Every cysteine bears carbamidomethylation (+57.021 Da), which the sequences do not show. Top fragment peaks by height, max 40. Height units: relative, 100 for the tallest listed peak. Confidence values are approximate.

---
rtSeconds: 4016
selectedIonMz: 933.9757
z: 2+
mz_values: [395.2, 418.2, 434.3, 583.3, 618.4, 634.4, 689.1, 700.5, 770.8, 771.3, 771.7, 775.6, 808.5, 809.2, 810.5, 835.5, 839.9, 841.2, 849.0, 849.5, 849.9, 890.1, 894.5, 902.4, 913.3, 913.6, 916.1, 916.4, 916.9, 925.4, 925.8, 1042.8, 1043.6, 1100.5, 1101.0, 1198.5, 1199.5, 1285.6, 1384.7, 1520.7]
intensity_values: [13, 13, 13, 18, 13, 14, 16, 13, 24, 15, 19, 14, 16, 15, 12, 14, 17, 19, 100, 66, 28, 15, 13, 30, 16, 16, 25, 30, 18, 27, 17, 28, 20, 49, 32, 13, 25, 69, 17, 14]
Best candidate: GLPNTVSGVEAAHSLSAEK
Match probability: 99%
PTMs: none
Calculated mass: 1865.9483 Da
Error: -6.1 ppm
Bonds covered: 10 of 18
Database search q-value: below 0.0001
From protein: GS catalytic domain-containing protein (AB1Y20_016737, A0AB34IBY2)
Peak assignments:
y4	434.3
y6	634.4
y7	771.3
b9-NH3	808.5
y17 2+	849.0
y9	913.6
prec-H2O 2+	925.4
y10	1042.8
y10 M+1	1043.6
y12	1198.5
y13	1285.6
y14	1384.7
b16	1520.7

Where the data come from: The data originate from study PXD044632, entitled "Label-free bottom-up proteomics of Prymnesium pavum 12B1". Origin (species): Prymnesium parvum. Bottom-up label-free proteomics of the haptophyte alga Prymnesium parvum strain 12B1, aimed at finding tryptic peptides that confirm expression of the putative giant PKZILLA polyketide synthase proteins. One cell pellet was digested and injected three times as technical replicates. Conditions of this sample: strain: 12B1; material: lyophilized cell pellet; extract: tryptic peptides (urea/SDS lysate). The digest was prepared with trypsin. For these measurements the instrument was Orbitrap Fusion and fragmentation was done by CID. Expect fragment mass errors of up to 0.5 m/z.